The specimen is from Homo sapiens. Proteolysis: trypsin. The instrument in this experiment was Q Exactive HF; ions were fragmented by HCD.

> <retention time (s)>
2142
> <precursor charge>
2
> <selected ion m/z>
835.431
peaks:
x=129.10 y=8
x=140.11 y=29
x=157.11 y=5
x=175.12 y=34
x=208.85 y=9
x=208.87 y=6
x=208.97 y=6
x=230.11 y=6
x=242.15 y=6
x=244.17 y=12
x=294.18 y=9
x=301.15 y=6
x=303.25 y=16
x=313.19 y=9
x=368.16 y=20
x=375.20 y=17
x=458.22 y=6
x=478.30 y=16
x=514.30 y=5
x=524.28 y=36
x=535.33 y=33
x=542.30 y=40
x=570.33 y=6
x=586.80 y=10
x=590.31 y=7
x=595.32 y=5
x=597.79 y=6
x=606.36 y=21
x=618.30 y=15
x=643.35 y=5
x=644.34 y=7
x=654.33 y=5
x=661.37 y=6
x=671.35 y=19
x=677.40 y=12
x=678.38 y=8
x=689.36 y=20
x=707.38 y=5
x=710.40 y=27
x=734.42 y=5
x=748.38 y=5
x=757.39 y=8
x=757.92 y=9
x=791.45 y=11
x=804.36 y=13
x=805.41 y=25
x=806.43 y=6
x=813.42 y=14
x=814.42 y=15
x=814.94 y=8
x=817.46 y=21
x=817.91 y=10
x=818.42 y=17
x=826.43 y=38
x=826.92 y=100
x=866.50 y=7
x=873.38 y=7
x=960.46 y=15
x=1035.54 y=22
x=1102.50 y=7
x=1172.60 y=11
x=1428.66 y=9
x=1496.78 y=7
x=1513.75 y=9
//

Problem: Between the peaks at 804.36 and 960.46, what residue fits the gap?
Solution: The gap amounts to 156.10; the matching residue is arginine (R) at residue mass 156.10.

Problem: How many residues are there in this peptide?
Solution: Peptide length = 14 residues.

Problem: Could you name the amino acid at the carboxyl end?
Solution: Arginine [R].

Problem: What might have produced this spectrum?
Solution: (-17.03)-QQQLHGERPHLTSR (confidence 99%)

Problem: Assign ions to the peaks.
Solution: 157.11 [y1-18]; 175.12 [y1]; 368.16 [b3]; 586.80 [y10-17^2]; 590.31 [a5]; 595.32 [y10^2]; 597.79 [b10^2]; 618.30 [b5]; 643.35 [y11-17^2]; 654.33 [b11^2]; 707.38 [y12-17^2]; 710.40 [y6]; 748.38 [b13^2]; 804.36 [b7]; 826.43 [parent-18^2]; 826.92 [parent-17^2]; 866.50 [y7]; 960.46 [b8]; 1035.54 [y9-17]; 1172.60 [y10-17]

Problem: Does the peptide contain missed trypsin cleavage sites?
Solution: Count: 0.

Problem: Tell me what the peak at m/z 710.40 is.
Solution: Identity of m/z 710.40: y6 - the last 6 residues (PHLTSR), charge 1+.

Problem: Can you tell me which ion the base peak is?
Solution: Assignment for m/z 826.92: parent-17^2, i.e. the whole peptide after loss of ammonia.

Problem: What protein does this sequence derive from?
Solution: Coiled-coil domain-containing protein 137 (CCDC137, Q6PK04), residues 269 to 282.